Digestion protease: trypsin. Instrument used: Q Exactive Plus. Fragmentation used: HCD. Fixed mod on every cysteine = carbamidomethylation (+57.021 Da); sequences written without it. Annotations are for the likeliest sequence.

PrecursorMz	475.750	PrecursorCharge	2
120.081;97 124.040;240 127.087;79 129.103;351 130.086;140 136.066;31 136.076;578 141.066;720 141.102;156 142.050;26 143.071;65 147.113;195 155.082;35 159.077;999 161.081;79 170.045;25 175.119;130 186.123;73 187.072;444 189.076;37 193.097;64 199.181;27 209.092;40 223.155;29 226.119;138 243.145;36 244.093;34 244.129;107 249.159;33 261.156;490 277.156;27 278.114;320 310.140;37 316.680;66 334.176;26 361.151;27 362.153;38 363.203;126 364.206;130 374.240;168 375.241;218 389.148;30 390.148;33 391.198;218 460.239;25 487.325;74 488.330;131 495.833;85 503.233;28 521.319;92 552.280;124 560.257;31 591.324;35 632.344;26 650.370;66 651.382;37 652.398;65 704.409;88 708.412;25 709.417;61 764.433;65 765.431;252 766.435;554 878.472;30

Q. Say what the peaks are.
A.
ion	m/z
y1-H2O	129.10
y1-NH3	130.09
imm. Y	136.08
y1	147.11
a2	159.08
b2	187.07
y2-H2O	243.15
b3	244.09
y2-NH3	244.13
y2	261.16
internal GGY	278.11
internal GYL	334.18
y3	374.24
internal GGYL	391.20
y4	487.33
y7	764.43

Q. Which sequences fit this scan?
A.
1) GEGGYLINK, probability 99%

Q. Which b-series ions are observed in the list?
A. b2 and b3.

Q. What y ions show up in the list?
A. y1, y2, y3, y4 and y7.

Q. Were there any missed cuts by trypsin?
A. No missed sites.

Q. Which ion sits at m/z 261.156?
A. The ion y2 accounts for m/z 261.156: the last 2 residues (NK), charge 1+.